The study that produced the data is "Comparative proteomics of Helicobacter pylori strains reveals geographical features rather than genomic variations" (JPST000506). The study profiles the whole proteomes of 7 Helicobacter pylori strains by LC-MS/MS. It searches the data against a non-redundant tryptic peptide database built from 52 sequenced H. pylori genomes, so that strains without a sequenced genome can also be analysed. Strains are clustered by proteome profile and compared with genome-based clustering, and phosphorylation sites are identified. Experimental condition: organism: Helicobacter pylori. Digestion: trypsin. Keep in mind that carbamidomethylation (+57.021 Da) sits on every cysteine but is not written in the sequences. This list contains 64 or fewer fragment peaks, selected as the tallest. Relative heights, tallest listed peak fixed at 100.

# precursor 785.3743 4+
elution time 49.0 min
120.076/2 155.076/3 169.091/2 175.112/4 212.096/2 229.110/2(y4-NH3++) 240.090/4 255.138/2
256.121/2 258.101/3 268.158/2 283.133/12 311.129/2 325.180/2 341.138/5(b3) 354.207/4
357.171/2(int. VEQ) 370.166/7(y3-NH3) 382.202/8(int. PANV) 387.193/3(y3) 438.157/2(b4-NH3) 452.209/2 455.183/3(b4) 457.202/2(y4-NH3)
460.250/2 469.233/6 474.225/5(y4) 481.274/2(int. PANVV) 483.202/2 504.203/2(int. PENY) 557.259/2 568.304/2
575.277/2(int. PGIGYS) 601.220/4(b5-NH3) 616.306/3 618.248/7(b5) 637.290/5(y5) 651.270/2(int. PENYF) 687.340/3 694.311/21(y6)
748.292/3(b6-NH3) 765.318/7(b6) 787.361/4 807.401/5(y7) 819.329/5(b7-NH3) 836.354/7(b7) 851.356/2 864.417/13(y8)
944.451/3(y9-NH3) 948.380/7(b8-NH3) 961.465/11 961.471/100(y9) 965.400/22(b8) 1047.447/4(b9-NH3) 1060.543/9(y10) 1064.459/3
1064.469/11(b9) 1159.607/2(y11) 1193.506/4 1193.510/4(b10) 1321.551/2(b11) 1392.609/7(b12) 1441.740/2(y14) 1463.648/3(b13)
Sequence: NPENYFAEVEQAAFSPANVVPGIGYSPDR (confidence 85%) / NPENYFAEVEQAAFAPSNVVPGIGYSPDR (confidence 15%)
The fragments do not clearly separate these candidates.
Mods: none
Formula: C141H204N36O46
Monoisotopic mass: 3137.4730 Da
Share of listed intensity explained: 77%
Backbone bonds with an ion: 21 of 28
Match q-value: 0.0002
Precursor neutral mass: 3137.468 Da